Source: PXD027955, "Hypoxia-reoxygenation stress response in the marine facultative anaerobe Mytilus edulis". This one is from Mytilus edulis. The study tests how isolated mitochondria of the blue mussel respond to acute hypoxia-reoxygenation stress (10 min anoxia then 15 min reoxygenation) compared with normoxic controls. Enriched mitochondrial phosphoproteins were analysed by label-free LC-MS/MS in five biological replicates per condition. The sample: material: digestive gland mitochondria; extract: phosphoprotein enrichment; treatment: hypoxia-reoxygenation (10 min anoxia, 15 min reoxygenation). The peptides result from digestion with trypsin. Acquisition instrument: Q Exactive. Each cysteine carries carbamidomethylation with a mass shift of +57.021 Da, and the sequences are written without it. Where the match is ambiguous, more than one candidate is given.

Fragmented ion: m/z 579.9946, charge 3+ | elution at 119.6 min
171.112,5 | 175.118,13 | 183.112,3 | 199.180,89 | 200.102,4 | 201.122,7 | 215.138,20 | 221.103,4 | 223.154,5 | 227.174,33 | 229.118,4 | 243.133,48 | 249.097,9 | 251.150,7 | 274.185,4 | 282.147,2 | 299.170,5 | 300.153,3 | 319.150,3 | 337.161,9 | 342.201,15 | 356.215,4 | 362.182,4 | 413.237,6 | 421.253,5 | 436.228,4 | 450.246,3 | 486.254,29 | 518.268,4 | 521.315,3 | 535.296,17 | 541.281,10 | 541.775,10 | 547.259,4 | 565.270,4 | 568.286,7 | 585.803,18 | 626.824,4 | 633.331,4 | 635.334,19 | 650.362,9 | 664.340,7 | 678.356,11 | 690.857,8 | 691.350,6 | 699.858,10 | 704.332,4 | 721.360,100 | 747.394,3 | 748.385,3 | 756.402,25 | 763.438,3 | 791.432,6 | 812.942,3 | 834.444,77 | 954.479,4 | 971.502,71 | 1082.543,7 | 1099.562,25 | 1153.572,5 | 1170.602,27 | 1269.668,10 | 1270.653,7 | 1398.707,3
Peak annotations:
175.118 y1
274.185 y2
421.253 y3
535.296 y4
664.340 y5
721.360 y6
834.444 y7
971.502 y8
486.254 y8 2+
1099.562 y9
1170.602 y10
585.803 y10 2+
1269.668 y11
635.334 y11 2+
1398.707 y12
699.858 y12 2+
756.402 y13 2+
812.942 y14 2+
227.174 b2
518.268 y4-NH3
704.332 y6-NH3
954.479 y8-NH3
1082.543 y9-NH3
541.281 y9-H2O 2+
541.775 y9-NH3 2+
1153.572 y10-NH3
626.824 y11-NH3 2+
690.857 y12-H2O 2+
691.350 y12-NH3 2+
747.394 y13-H2O 2+
199.180 a2
171.112 VA internal
200.102 AQ internal
201.122 EV-CO internal
215.138 LE-CO internal
223.154 HL-CO internal
229.118 EV internal
243.133 LE internal
251.150 HL internal
299.170 VAQ internal
300.153 EVA internal
337.161 AQH internal
342.201 LEV internal
356.215 ILE internal
413.237 LEVA internal
436.228 VAQH internal
450.246 AQHL internal
Ranking: {"LILEVAQHLGENFVR": "99%"}
Modified residues: none; Calculated monoisotopic mass: 1736.9574 Da; Matched intensity: 90%; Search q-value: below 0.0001; Observed mass: 1736.962 Da